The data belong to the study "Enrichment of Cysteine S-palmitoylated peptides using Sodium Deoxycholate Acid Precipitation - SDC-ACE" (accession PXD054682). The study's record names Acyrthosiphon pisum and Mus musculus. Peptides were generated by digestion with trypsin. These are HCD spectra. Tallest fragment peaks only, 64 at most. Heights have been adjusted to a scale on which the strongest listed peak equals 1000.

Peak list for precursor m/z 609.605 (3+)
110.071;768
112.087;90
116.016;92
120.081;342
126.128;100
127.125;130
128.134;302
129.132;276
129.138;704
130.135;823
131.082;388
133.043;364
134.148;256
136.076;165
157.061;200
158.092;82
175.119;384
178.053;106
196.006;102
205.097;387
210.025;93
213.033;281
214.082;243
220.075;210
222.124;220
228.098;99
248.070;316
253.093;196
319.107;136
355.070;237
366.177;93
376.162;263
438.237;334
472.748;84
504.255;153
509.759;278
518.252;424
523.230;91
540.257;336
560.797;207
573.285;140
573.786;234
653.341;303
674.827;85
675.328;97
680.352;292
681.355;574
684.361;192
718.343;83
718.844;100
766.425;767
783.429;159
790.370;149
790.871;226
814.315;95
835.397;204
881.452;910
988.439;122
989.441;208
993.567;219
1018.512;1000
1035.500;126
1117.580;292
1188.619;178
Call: SC[+57.0215]GSSC[+57.0215]AVHDLIFW[+31.9898]R
Certainty: 0.90
Chemical formula: C77H115N23O25S2; Matched intensity: 46%; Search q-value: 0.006
Ions assigned:
- 110.071: imm H
- 112.087: imm R-NH3
- 120.081: imm F
- 133.043: imm C(cam)
- 158.092: y1-NH3
- 175.119: y1
- 220.075: a2
- 248.070: b2
- 319.107: internal SC[+57.0215]A
- 366.177: internal HDL
- 376.162: y2-NH3
- 509.759: y7++
- 523.230: y3-NH3
- 540.257: y3
- 653.341: y4
- 674.827: y10++
- 675.328: y10++ isotope
- 718.343: y11++
- 718.844: y11++ isotope
- 766.425: y5
- 790.370: y13++
- 790.871: y13++ isotope
- 881.452: y6
- 1018.512: y7
- 1117.580: y8
- 1188.619: y9